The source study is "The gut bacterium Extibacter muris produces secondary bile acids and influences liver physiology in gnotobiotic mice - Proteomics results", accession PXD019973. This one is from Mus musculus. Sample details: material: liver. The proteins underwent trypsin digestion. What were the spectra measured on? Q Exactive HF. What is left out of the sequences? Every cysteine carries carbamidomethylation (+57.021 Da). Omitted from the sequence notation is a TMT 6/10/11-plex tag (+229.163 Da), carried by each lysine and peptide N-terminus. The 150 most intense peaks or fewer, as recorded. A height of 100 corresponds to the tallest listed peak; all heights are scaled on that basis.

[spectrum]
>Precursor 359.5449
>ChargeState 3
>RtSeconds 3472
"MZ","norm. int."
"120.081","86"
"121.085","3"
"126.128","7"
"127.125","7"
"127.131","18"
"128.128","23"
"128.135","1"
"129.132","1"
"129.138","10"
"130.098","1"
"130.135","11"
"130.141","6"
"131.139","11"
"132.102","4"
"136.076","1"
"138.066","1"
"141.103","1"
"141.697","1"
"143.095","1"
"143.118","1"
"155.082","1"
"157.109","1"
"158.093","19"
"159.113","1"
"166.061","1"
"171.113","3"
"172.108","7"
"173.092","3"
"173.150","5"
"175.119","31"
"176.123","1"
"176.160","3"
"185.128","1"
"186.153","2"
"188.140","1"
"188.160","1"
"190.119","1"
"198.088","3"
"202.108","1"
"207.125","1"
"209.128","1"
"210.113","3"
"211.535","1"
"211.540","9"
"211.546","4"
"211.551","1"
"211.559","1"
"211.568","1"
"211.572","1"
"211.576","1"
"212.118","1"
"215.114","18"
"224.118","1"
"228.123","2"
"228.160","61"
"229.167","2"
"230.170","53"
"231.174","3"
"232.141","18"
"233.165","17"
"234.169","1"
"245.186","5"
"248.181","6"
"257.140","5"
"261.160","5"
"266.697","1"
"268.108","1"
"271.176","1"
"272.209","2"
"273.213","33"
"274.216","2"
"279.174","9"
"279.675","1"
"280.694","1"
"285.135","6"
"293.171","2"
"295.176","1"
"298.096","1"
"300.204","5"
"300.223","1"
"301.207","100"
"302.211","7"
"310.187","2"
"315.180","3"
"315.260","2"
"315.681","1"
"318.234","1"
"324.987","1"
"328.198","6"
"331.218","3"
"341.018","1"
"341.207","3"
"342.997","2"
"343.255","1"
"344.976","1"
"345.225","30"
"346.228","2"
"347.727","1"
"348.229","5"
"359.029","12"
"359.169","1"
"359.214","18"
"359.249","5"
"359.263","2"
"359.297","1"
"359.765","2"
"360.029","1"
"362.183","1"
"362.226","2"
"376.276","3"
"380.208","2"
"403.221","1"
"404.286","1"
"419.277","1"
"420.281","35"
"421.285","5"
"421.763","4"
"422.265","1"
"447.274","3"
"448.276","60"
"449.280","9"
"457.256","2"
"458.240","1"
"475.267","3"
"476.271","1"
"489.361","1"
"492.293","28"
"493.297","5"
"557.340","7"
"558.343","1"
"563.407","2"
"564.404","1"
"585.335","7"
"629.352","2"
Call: AFHFLGR [near certain]
PTMs: only the fixed ones
Elemental formula: C49[13C]4H78N13[15N]O10
Intensity explained: 74%
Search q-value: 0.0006
Peak annotations:
  175.119 y1 +R
  232.141 y2 +G
  345.225 y3 +L
  492.293 y4 +F
  629.352 y5 +H
  315.180 y5++
  301.207 b1 +A
  448.276 b2 +F
  585.335 b3 +H
  293.171 b3++
  157.109 y1-H2O
  158.093 y1-NH3
  215.114 y2-NH3
  328.198 y3-NH3
  475.267 y4-NH3
  273.213 a1
  420.281 a2
  557.340 a3
  143.118 int(LG-CO)
  171.113 int(LG)
  233.165 int(FL-CO)
  257.140 int(FH-CO)
  261.160 int(FL)
  285.135 int(FH)
  120.081 F immonium
  230.170 tag ion
  126.128 reporter ion
  127.125 reporter ion
  127.131 reporter ion
  128.128 reporter ion
  128.135 reporter ion
  129.132 reporter ion
  129.138 reporter ion
  130.135 reporter ion
  130.141 reporter ion
  131.139 reporter ion
  121.085 F immonium 13C
  176.123 y1 13C
  231.174 tag ion 13C
  234.169 int(FL-CO) 13C
  274.216 a1 13C
  302.211 b1 13C
  315.681 y5++ 13C
  346.228 y3 13C
  421.285 a2 13C
  449.280 b2 13C
  476.271 y4-NH3 13C
  493.297 y4 13C
  558.343 a3 13C